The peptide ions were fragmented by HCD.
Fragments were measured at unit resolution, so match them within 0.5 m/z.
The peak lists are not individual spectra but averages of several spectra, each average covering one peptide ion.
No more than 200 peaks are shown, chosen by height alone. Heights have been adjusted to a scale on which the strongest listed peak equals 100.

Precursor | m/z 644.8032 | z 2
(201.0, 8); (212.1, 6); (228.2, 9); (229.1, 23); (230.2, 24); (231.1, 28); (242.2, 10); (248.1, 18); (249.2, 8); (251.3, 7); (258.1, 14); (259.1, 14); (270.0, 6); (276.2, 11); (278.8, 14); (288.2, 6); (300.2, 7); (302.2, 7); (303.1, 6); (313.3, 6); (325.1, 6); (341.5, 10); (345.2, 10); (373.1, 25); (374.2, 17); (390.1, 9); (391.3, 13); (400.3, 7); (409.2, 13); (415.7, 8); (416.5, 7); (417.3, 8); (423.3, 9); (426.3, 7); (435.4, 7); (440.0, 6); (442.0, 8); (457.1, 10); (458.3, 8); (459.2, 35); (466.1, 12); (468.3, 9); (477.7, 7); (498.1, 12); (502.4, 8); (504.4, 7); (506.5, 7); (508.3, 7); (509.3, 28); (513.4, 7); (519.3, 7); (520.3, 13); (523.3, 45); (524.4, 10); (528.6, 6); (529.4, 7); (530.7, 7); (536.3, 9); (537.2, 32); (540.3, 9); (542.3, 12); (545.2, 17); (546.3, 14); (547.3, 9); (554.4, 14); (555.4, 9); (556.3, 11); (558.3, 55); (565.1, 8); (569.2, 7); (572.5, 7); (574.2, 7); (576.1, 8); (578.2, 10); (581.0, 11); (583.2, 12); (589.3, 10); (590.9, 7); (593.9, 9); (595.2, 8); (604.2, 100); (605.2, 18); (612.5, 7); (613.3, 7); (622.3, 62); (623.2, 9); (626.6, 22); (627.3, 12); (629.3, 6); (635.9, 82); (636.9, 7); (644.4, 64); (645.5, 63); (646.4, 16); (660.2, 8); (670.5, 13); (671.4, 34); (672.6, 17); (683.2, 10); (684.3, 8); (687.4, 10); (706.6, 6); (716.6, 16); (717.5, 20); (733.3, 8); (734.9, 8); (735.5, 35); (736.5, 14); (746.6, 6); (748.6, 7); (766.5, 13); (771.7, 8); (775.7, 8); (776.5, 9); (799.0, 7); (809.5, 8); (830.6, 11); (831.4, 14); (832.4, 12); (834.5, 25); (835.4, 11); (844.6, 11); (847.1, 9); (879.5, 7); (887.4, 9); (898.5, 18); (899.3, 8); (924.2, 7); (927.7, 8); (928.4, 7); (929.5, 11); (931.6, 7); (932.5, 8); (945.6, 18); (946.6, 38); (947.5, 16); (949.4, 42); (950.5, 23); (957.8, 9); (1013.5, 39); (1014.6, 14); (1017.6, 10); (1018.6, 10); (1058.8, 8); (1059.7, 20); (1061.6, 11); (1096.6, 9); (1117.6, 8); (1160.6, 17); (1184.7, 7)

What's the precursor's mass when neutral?
M = (m/z − 1.00728) × 2 = 1287.592 Da.

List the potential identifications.
QFDYLVNSM(ox)R
Est. probability: 0.99
Also possible: none found

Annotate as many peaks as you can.
248.1: a2, 258.1: b2-18, 276.2: b2, 373.1: b3-18, 391.3: b3, 409.2: y3, 523.3: y4, 524.4: y4 iso1, 536.3: b4-18, 537.2: b4-17, 554.4: b4, 581.0: y9(2+), 622.3: y5, 623.2: y5 iso1, 635.9: precursor-18(2+), 735.5: y6, 736.5: y6 iso1, 766.5: b6, 898.5: y7, 949.4: b8-18, 1013.5: y8, 1014.6: y8 iso1, 1096.6: b9-18, 1160.6: y9

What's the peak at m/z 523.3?
That's y4 at m/z 523.3, in other words the last 4 residues (NSMR), charge 1+.

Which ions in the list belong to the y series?
y3, y4, y5, y6, y7, y8 and y9.